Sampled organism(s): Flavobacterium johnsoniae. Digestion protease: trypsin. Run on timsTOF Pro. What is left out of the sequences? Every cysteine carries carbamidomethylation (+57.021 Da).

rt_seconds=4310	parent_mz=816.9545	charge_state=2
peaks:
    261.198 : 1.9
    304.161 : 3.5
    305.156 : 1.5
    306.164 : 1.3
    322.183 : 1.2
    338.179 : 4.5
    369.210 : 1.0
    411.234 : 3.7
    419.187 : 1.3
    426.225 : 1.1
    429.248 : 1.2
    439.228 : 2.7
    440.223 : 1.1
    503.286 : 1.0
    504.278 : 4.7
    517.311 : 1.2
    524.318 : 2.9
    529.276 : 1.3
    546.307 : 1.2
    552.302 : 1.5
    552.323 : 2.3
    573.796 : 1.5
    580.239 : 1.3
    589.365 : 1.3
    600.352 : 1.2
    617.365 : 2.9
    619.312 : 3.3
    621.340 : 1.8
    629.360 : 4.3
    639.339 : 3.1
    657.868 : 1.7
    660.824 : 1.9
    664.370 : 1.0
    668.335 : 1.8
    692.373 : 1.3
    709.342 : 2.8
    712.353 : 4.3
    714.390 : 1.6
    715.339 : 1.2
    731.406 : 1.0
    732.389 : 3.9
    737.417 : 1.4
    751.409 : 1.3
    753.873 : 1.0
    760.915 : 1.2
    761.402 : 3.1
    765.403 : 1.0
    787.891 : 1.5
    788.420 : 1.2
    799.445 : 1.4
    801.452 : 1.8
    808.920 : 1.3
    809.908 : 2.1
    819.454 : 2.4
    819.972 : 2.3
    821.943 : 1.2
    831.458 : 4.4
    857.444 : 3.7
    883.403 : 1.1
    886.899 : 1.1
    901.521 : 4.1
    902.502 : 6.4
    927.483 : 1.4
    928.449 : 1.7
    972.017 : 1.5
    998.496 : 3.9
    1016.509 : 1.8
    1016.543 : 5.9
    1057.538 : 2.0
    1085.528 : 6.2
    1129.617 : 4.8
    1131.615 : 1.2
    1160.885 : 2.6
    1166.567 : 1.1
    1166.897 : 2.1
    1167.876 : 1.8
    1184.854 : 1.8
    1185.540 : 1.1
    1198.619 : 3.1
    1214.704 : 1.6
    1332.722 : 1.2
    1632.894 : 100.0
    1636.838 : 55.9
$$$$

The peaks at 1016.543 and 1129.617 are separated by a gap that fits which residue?
A gap of 113.074 fits leucine or isoleucine (L/I), residue mass 113.084.

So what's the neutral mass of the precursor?
1631.894 Da, where the mass equals 2 times (m/z − 1.00728).

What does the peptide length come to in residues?
Length: 14 residues.

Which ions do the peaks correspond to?
304.161 y2, 419.187 y3, 619.312 y5, 732.389 y6, 831.458 y7, 902.502 y8, 1016.543 y9, 1129.617 y10, 629.360 y11²⁺, 504.278 b4, 617.365 b5, 731.406 b6, 901.521 b8, 1214.704 b11, 751.409 y13-H2O²⁺, 714.390 b6-NH3, 1632.894 parent

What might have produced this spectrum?
LFDKLNAVLLSDER
Confidence in the match: confident

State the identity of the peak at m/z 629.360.
The peak at m/z 629.360 comes from y11²⁺, that is, the last 11 residues (KLNAVLLSDER), charge 2+.

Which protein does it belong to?
Uncharacterized protein (SAMN05444388_103277, A0A1M5KZI2), residues 127 to 140.

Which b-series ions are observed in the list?
b4, b5, b6, b8 and b11.

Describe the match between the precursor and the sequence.
Compared with the calculated m/z (816.9514), the error amounts to +3.8 ppm.